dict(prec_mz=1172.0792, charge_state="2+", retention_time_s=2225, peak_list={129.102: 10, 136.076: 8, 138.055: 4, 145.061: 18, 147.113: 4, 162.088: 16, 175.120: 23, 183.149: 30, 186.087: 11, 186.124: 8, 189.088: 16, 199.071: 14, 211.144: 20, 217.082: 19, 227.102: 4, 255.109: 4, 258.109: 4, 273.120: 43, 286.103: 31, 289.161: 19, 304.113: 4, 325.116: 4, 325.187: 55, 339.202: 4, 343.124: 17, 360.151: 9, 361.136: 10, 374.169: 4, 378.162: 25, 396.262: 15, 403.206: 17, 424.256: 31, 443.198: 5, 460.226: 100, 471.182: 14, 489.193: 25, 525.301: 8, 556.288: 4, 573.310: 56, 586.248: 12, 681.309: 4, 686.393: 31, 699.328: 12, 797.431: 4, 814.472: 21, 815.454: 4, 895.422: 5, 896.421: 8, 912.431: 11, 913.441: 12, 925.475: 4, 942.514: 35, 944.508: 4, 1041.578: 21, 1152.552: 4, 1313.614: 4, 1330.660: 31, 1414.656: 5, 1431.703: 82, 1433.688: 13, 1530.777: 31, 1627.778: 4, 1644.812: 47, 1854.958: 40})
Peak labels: 145.061 -> int SG; 175.120 -> y1; 183.149 -> int PI-CO; 186.087 -> int GQ; 189.088 -> a2; 199.071 -> b2-H2O; 211.144 -> int PI; 217.082 -> b2; 255.109 -> int SGQ-H2O; 273.120 -> int SGQ; 286.103 -> b3-H2O; 289.161 -> y2; 304.113 -> b3; 325.187 -> int PIN; 339.202 -> int QPI; 343.124 -> b4-H2O; 361.136 -> b4; 374.169 -> int TSGQ; 403.206 -> y3; 424.256 -> int PINV; 443.198 -> y4-NH3; 460.226 -> y4; 471.182 -> b5-H2O; 489.193 -> b5; 525.301 -> int PINVT; 556.288 -> y5-NH3; 573.310 -> y5; 586.248 -> b6; 681.309 -> b7-H2O; 686.393 -> y6; 699.328 -> b7; 797.431 -> y7-NH3; 895.422 -> b9-NH3; 912.431 -> b9; 913.441 -> b9 M+1; 925.475 -> y8-NH3; 942.514 -> y8; 1041.578 -> y9; 1313.614 -> y11-NH3; 1330.660 -> y11; 1414.656 -> y12-NH3; 1431.703 -> y12; 1530.777 -> y13; 1627.778 -> y14-NH3; 1644.812 -> y14; 1854.958 -> y16
Call: DTSGQPINVTC(cam)EVQQLLGNNR (confidence 90%)
Precursor error: +6.6 ppm
Cleavages seen: 17 of 20

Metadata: Protease for the digest: trypsin. Which instrument? Q Exactive.